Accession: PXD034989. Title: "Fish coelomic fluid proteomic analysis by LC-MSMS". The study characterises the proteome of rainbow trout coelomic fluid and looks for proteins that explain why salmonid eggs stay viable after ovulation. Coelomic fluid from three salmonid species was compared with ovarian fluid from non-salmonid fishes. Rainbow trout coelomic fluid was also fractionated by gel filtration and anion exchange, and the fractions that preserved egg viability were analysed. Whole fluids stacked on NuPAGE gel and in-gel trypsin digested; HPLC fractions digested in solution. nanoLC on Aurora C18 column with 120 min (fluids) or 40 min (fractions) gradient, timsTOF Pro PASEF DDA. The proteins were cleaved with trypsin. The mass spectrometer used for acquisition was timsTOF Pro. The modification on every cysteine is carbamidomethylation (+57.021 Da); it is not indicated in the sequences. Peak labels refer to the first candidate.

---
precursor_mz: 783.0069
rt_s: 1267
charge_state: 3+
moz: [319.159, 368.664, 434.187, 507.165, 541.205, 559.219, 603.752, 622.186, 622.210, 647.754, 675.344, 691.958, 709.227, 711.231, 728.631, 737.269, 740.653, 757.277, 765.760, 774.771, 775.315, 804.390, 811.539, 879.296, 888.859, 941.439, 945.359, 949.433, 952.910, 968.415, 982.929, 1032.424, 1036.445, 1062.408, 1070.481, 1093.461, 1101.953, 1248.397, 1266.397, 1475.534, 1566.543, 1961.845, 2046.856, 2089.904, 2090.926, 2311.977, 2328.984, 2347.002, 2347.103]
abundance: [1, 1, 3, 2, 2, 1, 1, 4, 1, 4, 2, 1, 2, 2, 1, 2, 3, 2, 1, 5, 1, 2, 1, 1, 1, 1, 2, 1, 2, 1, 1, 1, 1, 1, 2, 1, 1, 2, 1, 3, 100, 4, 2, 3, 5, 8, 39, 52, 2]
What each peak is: 675.34 y5, 804.39 y6, 941.44 y7, 1070.48 y8, 888.86 y14(2+), 952.91 y15(2+), 1961.85 y16, 2089.90 y17, 1032.42 b17(2+), 1036.45 y17-H2O(2+), 2046.86 b17-NH3, 2347.00 precursor
Peptide: QEQGKDFDEAEEHEYVEHK (prob. 90%)
Formula: C100H143N27O39; Calculated mass: 2346.0036 Da; Measured neutral mass: 2345.999 Da; Residues whose order the peaks leave open: Q1-E2, D6-E11, Y15-E17, H18-K19